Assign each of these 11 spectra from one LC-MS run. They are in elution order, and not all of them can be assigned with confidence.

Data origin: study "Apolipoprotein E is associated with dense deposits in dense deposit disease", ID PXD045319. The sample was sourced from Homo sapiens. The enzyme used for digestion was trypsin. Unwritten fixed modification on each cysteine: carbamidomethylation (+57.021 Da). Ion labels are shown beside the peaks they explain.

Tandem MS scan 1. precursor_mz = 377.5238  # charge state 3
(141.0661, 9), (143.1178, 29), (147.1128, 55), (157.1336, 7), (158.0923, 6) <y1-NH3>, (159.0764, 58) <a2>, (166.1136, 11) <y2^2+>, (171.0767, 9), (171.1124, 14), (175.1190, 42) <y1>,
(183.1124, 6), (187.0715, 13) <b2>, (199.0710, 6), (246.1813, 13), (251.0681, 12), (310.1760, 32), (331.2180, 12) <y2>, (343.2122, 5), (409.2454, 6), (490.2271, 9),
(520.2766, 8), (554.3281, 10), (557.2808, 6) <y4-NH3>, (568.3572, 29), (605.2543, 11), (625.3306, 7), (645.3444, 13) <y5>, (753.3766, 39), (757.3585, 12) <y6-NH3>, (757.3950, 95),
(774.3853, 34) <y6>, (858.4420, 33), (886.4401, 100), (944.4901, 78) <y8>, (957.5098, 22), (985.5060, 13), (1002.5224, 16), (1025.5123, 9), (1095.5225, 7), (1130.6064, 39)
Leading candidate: N[Deamidated]AGIEAQDRR
ID confidence: 0.85
PTMs: deamidation on N1
Precursor error: +1.7 ppm
Backbone bonds with an ion: 5 of 9
Residues the ladder does not order: N1-A2, G3-I4, A6-D8

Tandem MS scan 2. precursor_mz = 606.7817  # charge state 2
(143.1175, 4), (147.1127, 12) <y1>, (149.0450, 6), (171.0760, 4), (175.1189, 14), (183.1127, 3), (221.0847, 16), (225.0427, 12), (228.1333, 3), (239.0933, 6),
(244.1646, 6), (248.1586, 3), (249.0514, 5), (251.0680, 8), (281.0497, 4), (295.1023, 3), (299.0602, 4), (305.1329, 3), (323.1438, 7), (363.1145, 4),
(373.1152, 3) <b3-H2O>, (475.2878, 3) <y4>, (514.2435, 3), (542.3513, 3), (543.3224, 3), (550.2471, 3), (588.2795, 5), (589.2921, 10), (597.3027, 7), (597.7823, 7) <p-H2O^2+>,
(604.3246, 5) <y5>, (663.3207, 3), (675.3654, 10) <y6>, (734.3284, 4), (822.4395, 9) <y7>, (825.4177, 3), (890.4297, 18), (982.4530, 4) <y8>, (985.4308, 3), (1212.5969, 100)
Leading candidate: ETCFAEEGK[Methyl]K
ID confidence: 0.70
Lower-ranked matches: ETCFAEE[Methyl]GKK (0.10)
The site of the modification is ambiguous.

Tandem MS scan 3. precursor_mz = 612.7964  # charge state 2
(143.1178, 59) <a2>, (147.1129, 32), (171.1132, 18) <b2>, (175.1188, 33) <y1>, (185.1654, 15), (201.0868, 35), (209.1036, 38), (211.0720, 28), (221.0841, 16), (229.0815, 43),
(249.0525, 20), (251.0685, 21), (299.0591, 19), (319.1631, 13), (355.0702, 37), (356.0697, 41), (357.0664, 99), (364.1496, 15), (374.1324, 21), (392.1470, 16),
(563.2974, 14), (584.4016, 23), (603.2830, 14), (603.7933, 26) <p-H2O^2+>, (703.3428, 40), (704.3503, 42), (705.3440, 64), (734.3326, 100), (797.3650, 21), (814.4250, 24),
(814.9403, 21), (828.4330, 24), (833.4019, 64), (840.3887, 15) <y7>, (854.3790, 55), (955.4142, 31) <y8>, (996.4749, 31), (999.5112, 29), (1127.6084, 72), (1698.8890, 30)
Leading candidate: VAVDTGTQYN[Deamidated]R
ID confidence: 0.55
Lower-ranked matches: VAVDTGTQ[Deamidated]YNR (0.15)
The site of the modification is ambiguous.

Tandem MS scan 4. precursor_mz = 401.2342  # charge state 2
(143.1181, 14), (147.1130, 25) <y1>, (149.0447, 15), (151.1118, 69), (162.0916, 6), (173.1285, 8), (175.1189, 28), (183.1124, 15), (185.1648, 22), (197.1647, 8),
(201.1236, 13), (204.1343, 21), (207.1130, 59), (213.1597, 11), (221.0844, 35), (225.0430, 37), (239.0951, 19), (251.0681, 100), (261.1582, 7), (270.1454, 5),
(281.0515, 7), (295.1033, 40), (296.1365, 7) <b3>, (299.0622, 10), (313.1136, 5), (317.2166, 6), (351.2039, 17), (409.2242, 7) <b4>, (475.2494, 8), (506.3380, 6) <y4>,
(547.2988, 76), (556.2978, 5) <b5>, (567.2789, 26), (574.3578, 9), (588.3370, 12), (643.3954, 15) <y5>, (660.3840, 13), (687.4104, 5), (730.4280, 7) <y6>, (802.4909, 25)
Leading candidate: ASHIFVK
ID confidence: 0.90
PTMs: none
Precursor error: -0.8 ppm
Backbone bonds with an ion: 6 of 6
Residues the ladder does not order: none

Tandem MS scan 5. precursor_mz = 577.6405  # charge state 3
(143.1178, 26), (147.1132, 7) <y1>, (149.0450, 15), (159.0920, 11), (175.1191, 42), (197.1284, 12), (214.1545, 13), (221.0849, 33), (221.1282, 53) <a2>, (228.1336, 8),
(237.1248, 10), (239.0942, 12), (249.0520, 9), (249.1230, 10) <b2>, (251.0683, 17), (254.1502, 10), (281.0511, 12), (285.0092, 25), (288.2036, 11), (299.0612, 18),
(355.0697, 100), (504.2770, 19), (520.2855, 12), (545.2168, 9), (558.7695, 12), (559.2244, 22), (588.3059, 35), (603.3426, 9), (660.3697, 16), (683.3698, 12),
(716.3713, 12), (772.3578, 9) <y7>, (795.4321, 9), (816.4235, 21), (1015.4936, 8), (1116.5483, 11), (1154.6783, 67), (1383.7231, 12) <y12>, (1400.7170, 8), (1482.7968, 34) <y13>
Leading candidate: TFVEK[Methyl]LVQEQGSHSK
ID confidence: 0.30

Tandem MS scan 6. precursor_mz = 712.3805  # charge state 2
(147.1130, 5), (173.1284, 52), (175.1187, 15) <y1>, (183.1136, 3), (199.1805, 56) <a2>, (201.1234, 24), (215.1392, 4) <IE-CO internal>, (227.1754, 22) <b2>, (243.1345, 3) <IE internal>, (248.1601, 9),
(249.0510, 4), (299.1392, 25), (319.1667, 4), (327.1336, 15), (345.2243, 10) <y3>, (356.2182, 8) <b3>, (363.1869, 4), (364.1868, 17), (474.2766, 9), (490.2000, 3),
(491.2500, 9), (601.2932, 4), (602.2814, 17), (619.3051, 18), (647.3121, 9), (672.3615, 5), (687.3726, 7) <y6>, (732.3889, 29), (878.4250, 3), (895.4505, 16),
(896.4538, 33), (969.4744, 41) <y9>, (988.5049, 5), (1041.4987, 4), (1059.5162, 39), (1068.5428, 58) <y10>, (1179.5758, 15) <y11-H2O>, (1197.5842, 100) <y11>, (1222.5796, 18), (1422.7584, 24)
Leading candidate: LIEVN[Ammonia-loss]GQNVEGLR
ID confidence: 0.40
Lower-ranked matches: LIEVNGQ[Ammonia-loss]NVEGLR (0.30)
The site of the modification is ambiguous.

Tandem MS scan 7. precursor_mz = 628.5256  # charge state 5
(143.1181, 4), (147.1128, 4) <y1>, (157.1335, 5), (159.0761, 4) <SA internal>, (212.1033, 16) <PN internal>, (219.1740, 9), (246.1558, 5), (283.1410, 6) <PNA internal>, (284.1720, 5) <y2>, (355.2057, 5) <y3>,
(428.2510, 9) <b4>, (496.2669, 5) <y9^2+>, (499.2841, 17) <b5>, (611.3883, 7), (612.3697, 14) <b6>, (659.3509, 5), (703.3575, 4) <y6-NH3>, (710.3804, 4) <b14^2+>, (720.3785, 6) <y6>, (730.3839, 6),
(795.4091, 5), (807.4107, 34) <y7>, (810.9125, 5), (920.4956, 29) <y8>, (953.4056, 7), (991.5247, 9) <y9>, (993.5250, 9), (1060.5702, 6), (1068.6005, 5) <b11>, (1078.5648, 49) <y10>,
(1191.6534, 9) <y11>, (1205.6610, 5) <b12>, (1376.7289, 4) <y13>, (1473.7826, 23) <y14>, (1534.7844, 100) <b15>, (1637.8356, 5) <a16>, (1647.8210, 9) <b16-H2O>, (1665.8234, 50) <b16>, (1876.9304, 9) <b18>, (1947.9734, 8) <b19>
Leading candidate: K[Methyl]VADALTNAVAHVDDMPNALSALSDLHAHK
ID confidence: 0.80
Lower-ranked matches: KVAD[Methyl]ALTNAVAHVDDMPNALSALSDLHAHK (0.05)
The site of the modification is ambiguous.

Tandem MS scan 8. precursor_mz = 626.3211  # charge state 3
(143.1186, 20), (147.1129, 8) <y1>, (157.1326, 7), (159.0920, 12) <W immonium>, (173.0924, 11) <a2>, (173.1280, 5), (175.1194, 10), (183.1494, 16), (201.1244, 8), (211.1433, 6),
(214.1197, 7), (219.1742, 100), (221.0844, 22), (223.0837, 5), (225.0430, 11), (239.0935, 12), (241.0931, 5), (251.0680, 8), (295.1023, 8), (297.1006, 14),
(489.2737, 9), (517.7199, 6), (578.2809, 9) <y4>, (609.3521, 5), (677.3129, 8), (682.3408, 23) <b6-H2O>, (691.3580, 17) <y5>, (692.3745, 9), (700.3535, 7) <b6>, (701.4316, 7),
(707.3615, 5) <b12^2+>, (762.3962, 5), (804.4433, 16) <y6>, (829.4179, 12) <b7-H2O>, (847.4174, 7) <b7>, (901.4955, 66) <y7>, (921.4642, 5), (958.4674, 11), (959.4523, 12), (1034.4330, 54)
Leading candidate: EAVEK[Methyl]EFEPLLNWMK
ID confidence: 0.60
Lower-ranked matches: E[Methyl]AVEKEFEPLLNWMK (0.10); EAVE[Methyl]KEFEPLLNWMK (0.10); EAVEKE[Methyl]FEPLLNWMK (0.10)
The site of the modification is ambiguous.

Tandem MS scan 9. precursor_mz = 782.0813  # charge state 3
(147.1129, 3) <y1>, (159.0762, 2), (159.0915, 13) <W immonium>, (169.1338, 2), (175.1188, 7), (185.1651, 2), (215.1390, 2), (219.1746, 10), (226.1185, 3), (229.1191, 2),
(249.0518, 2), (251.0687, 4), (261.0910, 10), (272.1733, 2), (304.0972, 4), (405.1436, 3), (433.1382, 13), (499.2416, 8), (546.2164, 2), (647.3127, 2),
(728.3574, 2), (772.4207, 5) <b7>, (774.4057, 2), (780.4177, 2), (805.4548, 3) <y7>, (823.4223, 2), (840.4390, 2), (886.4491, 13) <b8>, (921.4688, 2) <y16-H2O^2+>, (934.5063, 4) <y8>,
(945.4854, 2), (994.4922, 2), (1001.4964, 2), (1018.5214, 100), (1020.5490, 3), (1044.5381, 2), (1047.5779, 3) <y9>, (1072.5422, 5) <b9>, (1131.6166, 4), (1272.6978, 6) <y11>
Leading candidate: K[Methyl]VNESSLNWPQLENIGNFIK
ID confidence: 0.30

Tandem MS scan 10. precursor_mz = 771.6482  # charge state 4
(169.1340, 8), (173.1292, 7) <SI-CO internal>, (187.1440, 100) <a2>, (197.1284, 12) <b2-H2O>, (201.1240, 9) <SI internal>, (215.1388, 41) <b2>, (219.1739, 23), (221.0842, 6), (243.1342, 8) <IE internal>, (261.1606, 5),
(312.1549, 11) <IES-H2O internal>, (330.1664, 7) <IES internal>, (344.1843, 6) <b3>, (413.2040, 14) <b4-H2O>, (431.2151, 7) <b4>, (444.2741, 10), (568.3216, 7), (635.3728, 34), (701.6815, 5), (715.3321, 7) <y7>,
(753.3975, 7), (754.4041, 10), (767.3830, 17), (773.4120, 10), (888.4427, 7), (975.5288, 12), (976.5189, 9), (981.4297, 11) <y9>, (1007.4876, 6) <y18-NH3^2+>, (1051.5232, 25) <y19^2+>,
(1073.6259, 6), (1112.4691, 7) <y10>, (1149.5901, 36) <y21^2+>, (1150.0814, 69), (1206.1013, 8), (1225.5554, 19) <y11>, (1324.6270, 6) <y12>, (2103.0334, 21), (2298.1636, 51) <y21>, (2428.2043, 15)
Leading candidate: TIESILEPVAQQISHLVIMHEEGEVD[Dehydrated]GK
ID confidence: 0.20
Lower-ranked matches: TIESILEPVAQQISHLVIMHEEGE[Dehydrated]VDGK (0.05); TIESILEPVAQQISHLVIMHEE[Dehydrated]GEVDGK (0.05)
The site of the modification is ambiguous.

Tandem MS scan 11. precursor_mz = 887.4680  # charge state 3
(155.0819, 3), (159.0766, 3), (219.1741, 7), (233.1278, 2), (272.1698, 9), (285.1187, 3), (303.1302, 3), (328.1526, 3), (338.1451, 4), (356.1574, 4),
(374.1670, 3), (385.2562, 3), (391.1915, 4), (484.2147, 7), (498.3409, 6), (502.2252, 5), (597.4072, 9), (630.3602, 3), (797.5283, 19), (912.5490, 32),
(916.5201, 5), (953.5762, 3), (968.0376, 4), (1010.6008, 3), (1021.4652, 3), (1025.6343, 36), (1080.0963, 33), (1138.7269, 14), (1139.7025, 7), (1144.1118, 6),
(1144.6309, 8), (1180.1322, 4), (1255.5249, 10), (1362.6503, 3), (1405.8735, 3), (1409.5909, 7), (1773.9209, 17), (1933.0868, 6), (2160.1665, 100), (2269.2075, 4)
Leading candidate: unassigned